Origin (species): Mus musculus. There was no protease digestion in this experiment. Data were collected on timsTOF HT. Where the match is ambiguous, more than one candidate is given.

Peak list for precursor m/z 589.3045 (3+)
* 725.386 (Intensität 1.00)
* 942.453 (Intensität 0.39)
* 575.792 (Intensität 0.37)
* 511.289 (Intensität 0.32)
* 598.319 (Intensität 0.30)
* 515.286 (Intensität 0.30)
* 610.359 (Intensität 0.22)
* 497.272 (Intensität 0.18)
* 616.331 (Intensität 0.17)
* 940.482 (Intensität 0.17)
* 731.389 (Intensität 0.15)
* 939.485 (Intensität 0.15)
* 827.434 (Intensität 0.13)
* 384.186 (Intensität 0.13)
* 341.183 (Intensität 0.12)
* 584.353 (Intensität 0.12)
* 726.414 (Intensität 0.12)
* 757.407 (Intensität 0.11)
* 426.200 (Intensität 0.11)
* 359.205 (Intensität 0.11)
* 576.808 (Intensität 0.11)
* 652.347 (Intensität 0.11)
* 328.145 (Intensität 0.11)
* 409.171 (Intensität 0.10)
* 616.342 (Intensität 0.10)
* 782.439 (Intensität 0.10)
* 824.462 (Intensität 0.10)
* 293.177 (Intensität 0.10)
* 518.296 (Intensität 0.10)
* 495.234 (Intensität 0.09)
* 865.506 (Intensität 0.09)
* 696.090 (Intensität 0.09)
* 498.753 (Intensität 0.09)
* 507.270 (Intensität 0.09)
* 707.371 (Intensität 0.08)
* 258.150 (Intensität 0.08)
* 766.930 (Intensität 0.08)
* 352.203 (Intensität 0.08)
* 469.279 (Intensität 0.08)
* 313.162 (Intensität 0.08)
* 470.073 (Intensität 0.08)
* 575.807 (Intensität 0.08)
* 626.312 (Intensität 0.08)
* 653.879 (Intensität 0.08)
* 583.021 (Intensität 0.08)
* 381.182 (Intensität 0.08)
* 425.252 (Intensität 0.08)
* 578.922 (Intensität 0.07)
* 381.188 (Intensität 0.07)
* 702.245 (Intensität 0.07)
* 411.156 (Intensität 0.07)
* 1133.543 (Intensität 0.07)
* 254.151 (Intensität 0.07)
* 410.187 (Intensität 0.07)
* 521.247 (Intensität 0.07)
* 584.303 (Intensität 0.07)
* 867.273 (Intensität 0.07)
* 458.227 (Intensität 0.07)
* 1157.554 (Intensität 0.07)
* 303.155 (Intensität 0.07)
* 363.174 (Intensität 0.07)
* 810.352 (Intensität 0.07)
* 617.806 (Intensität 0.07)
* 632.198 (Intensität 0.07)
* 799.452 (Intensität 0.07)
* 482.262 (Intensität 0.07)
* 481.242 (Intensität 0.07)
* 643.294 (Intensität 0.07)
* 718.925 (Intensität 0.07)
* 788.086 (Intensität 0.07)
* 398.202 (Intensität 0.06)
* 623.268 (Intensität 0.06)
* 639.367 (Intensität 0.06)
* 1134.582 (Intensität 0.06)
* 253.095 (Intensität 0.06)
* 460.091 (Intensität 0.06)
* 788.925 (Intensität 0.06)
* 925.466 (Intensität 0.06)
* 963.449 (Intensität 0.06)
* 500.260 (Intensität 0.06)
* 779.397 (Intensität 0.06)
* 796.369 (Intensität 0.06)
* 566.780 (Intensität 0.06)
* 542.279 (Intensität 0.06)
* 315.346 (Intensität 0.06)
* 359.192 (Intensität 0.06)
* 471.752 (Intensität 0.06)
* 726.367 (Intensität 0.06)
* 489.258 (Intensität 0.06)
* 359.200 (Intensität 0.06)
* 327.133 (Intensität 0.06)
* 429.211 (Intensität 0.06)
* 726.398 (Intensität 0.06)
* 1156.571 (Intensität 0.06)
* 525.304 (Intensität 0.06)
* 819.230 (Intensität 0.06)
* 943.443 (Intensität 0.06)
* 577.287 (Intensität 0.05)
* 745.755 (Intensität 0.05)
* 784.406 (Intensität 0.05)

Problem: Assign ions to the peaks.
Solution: 258.150 -> b2; 327.133 -> internal-PND; 328.145 -> b3-NH3; 359.192 -> internal-SGLT; 384.186 -> b4-H2O; 398.202 -> y3; 426.200 -> internal-PNDV; 497.272 -> b5-H2O; 511.289 -> y4; 515.286 -> b5; 566.780 -> y10-H2O 2+; 575.792 -> y10 2+; 598.319 -> b6-H2O; 610.359 -> y5; 616.331 -> b6; 617.806 -> y11-NH3 2+; 626.312 -> y11 2+; 707.371 -> y6-H2O; 725.386 -> y6; 824.462 -> y7; 827.434 -> b8; 939.485 -> y8; 940.482 -> y8 M+1; 942.453 -> b9; 1133.543 -> y10-NH3

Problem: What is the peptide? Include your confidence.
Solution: EKSGLTPNDVDVIELH, firm

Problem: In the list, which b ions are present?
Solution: b2, b5, b6, b8 and b9.